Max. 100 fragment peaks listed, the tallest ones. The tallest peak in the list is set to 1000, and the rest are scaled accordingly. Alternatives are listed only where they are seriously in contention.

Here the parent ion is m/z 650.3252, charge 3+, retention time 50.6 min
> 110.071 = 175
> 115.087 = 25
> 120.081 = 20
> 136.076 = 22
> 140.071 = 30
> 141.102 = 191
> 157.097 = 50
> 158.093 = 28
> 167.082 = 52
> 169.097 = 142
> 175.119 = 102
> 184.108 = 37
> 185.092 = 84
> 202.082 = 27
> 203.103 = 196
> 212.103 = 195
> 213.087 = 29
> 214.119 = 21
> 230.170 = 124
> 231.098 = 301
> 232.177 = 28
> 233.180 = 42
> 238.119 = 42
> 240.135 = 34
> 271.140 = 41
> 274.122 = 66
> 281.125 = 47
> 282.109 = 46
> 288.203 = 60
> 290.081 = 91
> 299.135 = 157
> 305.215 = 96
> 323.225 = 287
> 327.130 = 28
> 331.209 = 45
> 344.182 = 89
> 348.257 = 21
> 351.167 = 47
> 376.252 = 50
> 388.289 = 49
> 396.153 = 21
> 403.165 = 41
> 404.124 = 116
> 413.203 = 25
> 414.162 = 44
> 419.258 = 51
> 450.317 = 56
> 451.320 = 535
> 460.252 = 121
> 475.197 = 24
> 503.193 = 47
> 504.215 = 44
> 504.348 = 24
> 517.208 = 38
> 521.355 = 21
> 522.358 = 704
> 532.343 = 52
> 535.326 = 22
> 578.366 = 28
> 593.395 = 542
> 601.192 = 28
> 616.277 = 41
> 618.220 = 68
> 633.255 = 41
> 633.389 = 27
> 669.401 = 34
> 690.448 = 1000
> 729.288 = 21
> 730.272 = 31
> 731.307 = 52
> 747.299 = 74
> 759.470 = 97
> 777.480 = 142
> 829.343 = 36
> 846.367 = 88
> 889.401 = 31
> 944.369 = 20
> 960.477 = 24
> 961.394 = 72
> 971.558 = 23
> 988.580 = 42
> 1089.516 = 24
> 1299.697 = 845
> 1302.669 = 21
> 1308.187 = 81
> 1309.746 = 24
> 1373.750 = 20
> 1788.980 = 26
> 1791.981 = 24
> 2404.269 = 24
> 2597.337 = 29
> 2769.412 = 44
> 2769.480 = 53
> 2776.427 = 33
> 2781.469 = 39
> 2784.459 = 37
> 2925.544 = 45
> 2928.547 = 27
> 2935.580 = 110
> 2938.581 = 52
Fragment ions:
y1 +K(tmtpro): 451.32
y2 +A: 522.36
y3 +A: 593.40
y4 +P: 690.45
y5 +S: 777.48
y7 +PN: 988.58
b2 +TE: 231.10
b3 +L: 344.18
b4 +C(cam): 504.22
b5 +E: 633.26
b6 +N: 747.30
b7 +V: 846.37
b8 +D: 961.39
y2-18: 504.35
y5-18: 759.47
y7-17: 971.56
y10-17: 1299.70
b2-18: 213.09
b6-18: 729.29
b6-17: 730.27
b7-17: 829.34
b8-17: 944.37
a2: 203.10
internal PA-28: 141.10
internal SP-28: 157.10
internal SP-18: 167.08
internal PA: 169.10
internal PN-28: 184.11
internal SP: 185.09
internal NS: 202.08
internal PN: 212.10
internal NV: 214.12
internal PAA: 240.14
internal LC(cam): 274.12
internal PNS-18: 281.13
internal C(cam)E: 290.08
internal PNS: 299.14
internal DPN: 327.13
internal ELC(cam): 403.17
internal C(cam)EN: 404.12
internal DPNS: 414.16
internal C(cam)ENV: 503.19
internal LC(cam)EN: 517.21
intact tag: 305.22
Candidate peptides:
1. TELC(cam)ENVDPNSPAAK(tmtpro): 99%
Modified residues: carbamidomethylation on C4 and a TMTpro tag on K15
Elemental formula: C75[13C]7H134N20[15N]2O30S
Error: +0.3 ppm
Intensity explained: 71%
Cleavages seen: 12 of 14
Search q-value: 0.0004
Protein's organism: Rattus norvegicus

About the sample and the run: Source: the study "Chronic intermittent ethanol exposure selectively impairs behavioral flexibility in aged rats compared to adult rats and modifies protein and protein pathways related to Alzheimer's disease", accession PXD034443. Species of origin: Rattus norvegicus. Conditions of this sample: material: hippocampus; time: young adult (8 weeks old at start); tmt mix: ethanol gavage and water gavage rats; fraction: 3. Cleavage enzyme: trypsin. Measured on Q Exactive HF.